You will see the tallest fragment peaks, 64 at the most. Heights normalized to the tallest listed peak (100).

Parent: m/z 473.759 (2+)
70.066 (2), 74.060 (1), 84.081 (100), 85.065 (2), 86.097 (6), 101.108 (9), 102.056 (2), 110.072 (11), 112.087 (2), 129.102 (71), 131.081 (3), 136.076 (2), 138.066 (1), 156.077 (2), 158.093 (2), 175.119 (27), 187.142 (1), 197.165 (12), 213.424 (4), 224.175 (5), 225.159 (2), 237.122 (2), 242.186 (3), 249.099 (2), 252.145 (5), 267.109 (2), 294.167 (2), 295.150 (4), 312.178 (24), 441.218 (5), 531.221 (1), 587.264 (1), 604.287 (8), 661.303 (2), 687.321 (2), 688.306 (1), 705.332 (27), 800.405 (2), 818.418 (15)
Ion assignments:
- y1 +R, 175.119
- y2 +H, 312.178
- y3 +E, 441.218
- y4 +Y, 604.287
- y5 +T, 705.332
- y6 +L, 818.418
- b2 +KL, 242.186
- y1-NH3, 158.093
- y2-H2O, 294.167
- y2-NH3, 295.150
- y4-NH3, 587.264
- y5-H2O, 687.321
- y5-NH3, 688.306
- y6-H2O, 800.405
- b2-H2O, 224.175
- b2-NH3, 225.159
- a1, 101.108
- internal-EH-H2O, 249.099
- internal-EH, 267.109
- internal-TYEH, 531.221
- T immonium, 74.060
- K-NH3 immonium, 84.081
- L/I immonium, 86.097
- E immonium, 102.056
- H immonium, 110.072
- R-NH3 immonium, 112.087
- Y immonium, 136.076
Peptide: KLTYEHR 50%; alternatively KITYEHR 50%
These differ only by I and L, which have the same mass.
Observed mass: 945.503 Da

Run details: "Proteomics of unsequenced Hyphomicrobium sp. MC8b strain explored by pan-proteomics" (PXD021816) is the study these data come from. The biological source of the sample is Hyphomicrobium sp. MC8b. The sample: strain: MC8b; material: cells; medium: mineral minimal medium; time: exponential phase; genome: PRJEB40967. The peptides result from digestion with trypsin. Acquisition was done on Q Exactive HF.